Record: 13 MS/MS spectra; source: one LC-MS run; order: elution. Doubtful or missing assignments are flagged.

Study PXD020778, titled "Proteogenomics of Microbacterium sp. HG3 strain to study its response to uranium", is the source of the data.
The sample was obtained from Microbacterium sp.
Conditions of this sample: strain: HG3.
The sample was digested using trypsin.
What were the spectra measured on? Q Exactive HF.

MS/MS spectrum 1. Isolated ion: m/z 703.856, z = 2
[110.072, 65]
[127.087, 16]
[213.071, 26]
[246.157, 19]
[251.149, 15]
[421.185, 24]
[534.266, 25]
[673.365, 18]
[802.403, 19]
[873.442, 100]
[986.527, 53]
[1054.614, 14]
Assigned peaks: {"imm. H": 110.072, "a2": 127.087, "y2": 246.157, "HL internal": 251.149, "b4": 421.185, "b5": 534.266, "y6": 673.365, "y7": 802.403, "y8": 873.442, "y9": 986.527}
Potential peptides:
  GPEHLAEVQAEAR 90%
Calculated monoisotopic mass: 1405.6950 Da
Bond coverage: 5 of 12
Observed mass: 1405.697 Da
Order not shown by the fragments: G1-H4, V8-E11, A12-R13

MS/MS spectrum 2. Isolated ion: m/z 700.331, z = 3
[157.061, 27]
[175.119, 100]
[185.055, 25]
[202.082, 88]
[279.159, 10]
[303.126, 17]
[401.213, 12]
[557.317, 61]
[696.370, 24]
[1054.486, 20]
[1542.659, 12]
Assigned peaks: {"y1": 175.119, "b2-NH3": 185.055, "b2": 202.082, "y4²⁺": 279.159, "b3": 303.126, "y4": 557.317, "PDRLVD internal": 696.370, "b15": 1542.659}
Potential peptides:
  SNTGEGGEDPDRLVDPERR 60%
Observed mass: 2097.971 Da

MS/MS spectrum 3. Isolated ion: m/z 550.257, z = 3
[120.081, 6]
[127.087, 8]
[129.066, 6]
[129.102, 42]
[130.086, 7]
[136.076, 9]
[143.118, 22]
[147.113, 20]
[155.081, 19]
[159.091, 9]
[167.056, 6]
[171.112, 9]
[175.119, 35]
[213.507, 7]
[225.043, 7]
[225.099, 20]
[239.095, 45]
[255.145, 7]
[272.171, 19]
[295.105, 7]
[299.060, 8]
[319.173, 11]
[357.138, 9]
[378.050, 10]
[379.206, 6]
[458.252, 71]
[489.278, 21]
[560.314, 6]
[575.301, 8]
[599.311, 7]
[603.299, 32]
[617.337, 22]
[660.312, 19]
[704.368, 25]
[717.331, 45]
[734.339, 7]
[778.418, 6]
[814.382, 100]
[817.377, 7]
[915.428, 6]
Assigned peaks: {"PG-CO internal": 127.087, "b2": 129.066, "PG internal": 155.081, "imm. W": 159.091, "y1": 175.119, "HS internal": 225.099, "y2-NH3": 255.145, "y2": 272.171, "PGSD internal": 357.138, "b4": 379.206, "y3": 458.252, "a6": 575.301, "b6": 603.299, "y5": 660.312, "y6": 717.331, "b7": 734.339, "y7": 814.382, "b8-H2O": 817.377, "y8": 915.428}
Potential peptides:
  GALHSHMTPGSDWPR 90%
Calculated monoisotopic mass: 1647.7576 Da
Bond coverage: 10 of 14
Observed mass: 1647.749 Da
Order not shown by the fragments: G1-A2, L3-H4, S5-H6, S11-D12

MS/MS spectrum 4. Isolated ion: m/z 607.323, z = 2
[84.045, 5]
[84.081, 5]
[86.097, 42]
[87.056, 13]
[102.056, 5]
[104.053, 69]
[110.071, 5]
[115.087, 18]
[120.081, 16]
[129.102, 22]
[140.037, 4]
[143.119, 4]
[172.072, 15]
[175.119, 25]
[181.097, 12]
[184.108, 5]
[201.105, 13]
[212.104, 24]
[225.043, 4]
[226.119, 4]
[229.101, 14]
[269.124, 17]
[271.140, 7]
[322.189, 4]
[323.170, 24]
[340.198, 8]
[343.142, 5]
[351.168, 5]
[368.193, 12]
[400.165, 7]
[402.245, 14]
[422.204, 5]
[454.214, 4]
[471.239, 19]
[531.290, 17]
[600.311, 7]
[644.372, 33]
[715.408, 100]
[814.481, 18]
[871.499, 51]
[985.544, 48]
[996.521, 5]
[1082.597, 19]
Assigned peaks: {"imm. E-H2O": 84.045, "imm. L/I": 86.097, "imm. N": 87.056, "imm. E": 102.056, "imm. M": 104.053, "NG internal": 172.072, "y1": 175.119, "PN-CO internal": 184.108, "a2": 201.105, "PN internal": 212.104, "b2": 229.101, "PNG internal": 269.124, "NGV internal": 271.140, "b3": 343.142, "PNGV internal": 368.193, "b4": 400.165, "y3": 402.245, "y4": 531.290, "y5": 644.372, "y6": 715.408, "y7": 814.481, "y8": 871.499, "y9": 985.544, "y10": 1082.597}
Potential peptides:
  MPNGVALEQVR 99%
Calculated monoisotopic mass: 1212.6285 Da
Bond coverage: 9 of 10
Observed mass: 1212.631 Da
Order not shown by the fragments: Q9-V10

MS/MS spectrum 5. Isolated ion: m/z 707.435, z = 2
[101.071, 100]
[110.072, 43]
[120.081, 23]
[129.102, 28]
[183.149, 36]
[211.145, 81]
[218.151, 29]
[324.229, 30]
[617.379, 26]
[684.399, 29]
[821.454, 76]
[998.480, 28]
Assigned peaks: {"imm. Q": 101.071, "imm. H": 110.072, "y1-H2O": 129.102, "a2": 183.149, "b2": 211.145, "y2": 218.151, "b3": 324.229, "PLVGIH internal": 617.379, "y7": 684.399, "y8": 821.454}
Potential peptides:
  LPLVGIHAPVAQAK 90%
Calculated monoisotopic mass: 1412.8504 Da
Bond coverage: 5 of 13
Observed mass: 1412.855 Da
Order not shown by the fragments: L1-P2, V4-I6, A8-Q12, A13-K14

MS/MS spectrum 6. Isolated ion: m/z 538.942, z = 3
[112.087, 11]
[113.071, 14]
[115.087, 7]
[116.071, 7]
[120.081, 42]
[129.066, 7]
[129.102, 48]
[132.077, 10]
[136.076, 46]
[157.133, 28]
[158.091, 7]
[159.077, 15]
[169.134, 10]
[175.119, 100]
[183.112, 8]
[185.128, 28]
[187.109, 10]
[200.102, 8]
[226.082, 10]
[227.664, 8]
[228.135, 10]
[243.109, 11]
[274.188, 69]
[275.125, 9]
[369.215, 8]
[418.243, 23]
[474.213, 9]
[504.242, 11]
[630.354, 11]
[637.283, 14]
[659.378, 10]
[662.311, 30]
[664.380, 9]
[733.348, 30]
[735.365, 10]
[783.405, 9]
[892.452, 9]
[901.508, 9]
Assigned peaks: {"imm. R-NH3": 112.087, "a2": 157.133, "y1-NH3": 158.091, "AS internal": 159.077, "y1": 175.119, "b2": 185.128, "AQ internal": 200.102, "NL internal": 228.135, "QN internal": 243.109, "y2": 274.188, "y4": 504.242, "y6": 662.311, "y7": 733.348, "b8": 783.405}
Potential peptides:
  LAAQNLGDVASADDVR 90%
Calculated monoisotopic mass: 1613.8009 Da
Bond coverage: 7 of 15
Observed mass: 1613.804 Da
Order not shown by the fragments: L1-A2, A3-D8, S11-A12

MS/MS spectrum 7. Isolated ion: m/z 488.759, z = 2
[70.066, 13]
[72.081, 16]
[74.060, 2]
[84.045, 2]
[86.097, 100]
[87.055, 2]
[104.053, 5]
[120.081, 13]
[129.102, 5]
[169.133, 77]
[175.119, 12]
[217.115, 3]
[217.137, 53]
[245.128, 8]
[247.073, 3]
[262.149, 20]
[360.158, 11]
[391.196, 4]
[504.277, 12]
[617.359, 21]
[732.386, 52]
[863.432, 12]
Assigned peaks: {"imm. E-H2O": 84.045, "imm. L/I": 86.097, "imm. M": 104.053, "y1": 175.119, "a2": 217.137, "b2": 245.128, "MD internal": 247.073, "y2": 262.149, "b3": 360.158, "y3": 391.196, "y4": 504.277, "y5": 617.359, "y6": 732.386, "y7": 863.432}
Potential peptides:
  LMDLLESR 99%
Calculated monoisotopic mass: 975.5059 Da
Bond coverage: 7 of 7
Observed mass: 975.503 Da
Order not shown by the fragments: none

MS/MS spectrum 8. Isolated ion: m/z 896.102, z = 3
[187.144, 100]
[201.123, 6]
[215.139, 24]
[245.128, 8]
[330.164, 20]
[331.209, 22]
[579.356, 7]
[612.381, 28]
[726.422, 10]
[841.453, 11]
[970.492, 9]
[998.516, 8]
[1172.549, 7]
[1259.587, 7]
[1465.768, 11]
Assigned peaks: {"a2": 187.144, "b2": 215.139, "PF internal": 245.128, "b3": 330.164, "y3": 331.209, "y6": 612.381, "y7": 726.422, "y8": 841.453, "y9": 970.492, "b10": 998.516, "y11": 1172.549, "y12": 1259.587}
Potential peptides:
  TLDAGSDKPLPFANSDSEDNPALGVR 90%
Calculated monoisotopic mass: 2685.2882 Da
Bond coverage: 10 of 25
Observed mass: 2685.284 Da
Order not shown by the fragments: T1-L2, A4-L10, P11-N14, D16-S17, P21-L23, G24-R26

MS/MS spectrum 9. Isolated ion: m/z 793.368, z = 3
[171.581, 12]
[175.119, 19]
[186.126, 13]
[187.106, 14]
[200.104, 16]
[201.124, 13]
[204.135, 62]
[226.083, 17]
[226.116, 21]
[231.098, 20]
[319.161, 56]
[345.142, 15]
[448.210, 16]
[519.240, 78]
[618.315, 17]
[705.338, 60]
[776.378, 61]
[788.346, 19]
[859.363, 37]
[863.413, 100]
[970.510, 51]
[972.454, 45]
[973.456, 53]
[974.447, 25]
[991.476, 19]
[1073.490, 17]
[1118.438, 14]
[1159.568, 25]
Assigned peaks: {"y2-H2O": 186.126, "y2-NH3": 187.106, "AQ internal": 200.104, "y2": 204.135, "TE internal": 231.098, "y3": 319.161, "TEN internal": 345.142, "y4": 448.210, "y5": 519.240, "y6": 618.315, "y7": 705.338, "y8": 776.378, "b6": 788.346, "b7": 859.363, "y9": 863.413, "b8": 972.454, "y10-H2O": 973.456, "y10-NH3": 974.447, "y10": 991.476, "b9": 1073.490}
Potential peptides:
  KWDGWDALTENAQSASVAEDGK 99%
Calculated monoisotopic mass: 2377.0822 Da
Bond coverage: 13 of 21
Observed mass: 2377.082 Da
Order not shown by the fragments: K1-D6, E10-A12, G21-K22

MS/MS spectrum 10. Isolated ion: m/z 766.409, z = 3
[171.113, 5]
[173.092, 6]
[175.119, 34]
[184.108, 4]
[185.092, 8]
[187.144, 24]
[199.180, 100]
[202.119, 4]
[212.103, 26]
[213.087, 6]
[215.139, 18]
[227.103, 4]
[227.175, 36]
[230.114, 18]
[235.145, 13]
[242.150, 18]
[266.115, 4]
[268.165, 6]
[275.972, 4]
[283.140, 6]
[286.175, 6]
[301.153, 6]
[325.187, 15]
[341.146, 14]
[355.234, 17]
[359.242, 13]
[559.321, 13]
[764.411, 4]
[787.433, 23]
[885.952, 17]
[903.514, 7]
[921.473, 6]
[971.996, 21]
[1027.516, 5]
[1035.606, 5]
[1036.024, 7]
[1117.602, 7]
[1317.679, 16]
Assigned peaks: {"AV internal": 171.113, "TA internal": 173.092, "y1": 175.119, "a2": 199.180, "QT-CO internal": 202.119, "QT-H2O internal": 212.103, "b2": 227.175, "QT internal": 230.114, "LQ internal": 242.150, "QTA-H2O internal": 283.140, "QTA internal": 301.153, "b3": 355.234, "y3": 359.242, "y5": 559.321, "y14²⁺": 764.411, "y7": 787.433, "y17²⁺": 885.952, "y18²⁺": 921.473, "y19²⁺": 971.996, "y20-NH3²⁺": 1027.516, "y20²⁺": 1036.024}
Potential peptides:
  LLQTAGADVEAVRADVEAEIAR 90%
Calculated monoisotopic mass: 2296.2023 Da
Bond coverage: 9 of 21
Observed mass: 2296.205 Da
Order not shown by the fragments: G6-D8, V9-D15, V16-E17, A18-E19, I20-A21

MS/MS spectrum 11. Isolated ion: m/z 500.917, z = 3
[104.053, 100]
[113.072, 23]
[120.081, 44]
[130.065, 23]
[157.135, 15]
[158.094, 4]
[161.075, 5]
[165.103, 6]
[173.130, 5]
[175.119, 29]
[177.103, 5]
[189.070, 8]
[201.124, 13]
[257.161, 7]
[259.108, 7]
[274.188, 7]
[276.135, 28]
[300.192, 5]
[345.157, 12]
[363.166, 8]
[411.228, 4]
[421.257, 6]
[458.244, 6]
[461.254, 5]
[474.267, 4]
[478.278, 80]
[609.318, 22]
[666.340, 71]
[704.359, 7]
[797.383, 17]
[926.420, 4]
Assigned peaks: {"imm. M": 104.053, "imm. F": 120.081, "y1-NH3": 158.094, "MG-CO internal": 161.075, "SL-CO internal": 173.130, "y1": 175.119, "MG internal": 189.070, "SL internal": 201.124, "y2-NH3": 257.161, "b2-NH3": 259.108, "y2": 274.188, "b2": 276.135, "SLV internal": 300.192, "b3-H2O": 345.157, "b3": 363.166, "y3": 421.257, "b4-H2O": 458.244, "y4-NH3": 461.254, "y4": 478.278, "y5": 609.318, "y6": 666.340, "b6": 704.359, "y7": 797.383, "y8": 926.420}
Potential peptides:
  FQSLVEMGMGFVR 99%
Calculated monoisotopic mass: 1499.7265 Da
Bond coverage: 10 of 12
Observed mass: 1499.729 Da
Order not shown by the fragments: F1-Q2, L4-V5

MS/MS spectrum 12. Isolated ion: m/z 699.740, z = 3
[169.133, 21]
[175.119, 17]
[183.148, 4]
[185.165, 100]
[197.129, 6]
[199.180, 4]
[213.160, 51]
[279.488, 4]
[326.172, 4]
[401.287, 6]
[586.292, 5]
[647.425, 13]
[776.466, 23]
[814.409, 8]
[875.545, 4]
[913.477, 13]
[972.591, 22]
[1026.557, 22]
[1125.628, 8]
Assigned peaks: {"VP-CO internal": 169.133, "y1": 175.119, "a2": 185.165, "VP internal": 197.129, "b2": 213.160, "PVE internal": 326.172, "y3": 401.287, "y5": 647.425, "y6": 776.466, "y8": 972.591, "b10": 1026.557, "b11": 1125.628}
Potential peptides:
  LVLDSIGRGDVPVEFVLIR 90%
Calculated monoisotopic mass: 2096.1994 Da
Bond coverage: 7 of 18
Observed mass: 2096.198 Da
Order not shown by the fragments: L1-V2, L3-D10, P12-V13, F15-V16

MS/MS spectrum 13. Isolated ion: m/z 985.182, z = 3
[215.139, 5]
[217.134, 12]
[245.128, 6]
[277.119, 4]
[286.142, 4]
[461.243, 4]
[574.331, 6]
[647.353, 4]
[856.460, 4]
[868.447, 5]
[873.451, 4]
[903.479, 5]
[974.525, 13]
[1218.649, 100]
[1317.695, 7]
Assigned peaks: {"b2": 215.139, "PF-CO internal": 217.134, "PF internal": 245.128, "y5": 461.243, "y6": 574.331, "b9": 873.451, "y9": 903.479, "y10": 974.525, "y12": 1218.649, "y13": 1317.695}
Potential peptides:
  ITSTNAATLYVTSGGAQVPFATLDLSGAAR 90%
Calculated monoisotopic mass: 2952.5193 Da
Bond coverage: 8 of 29
Observed mass: 2952.524 Da
Order not shown by the fragments: I1-T2, S3-L9, Y10-Q17, P19-F20, T22-D24, S26-R30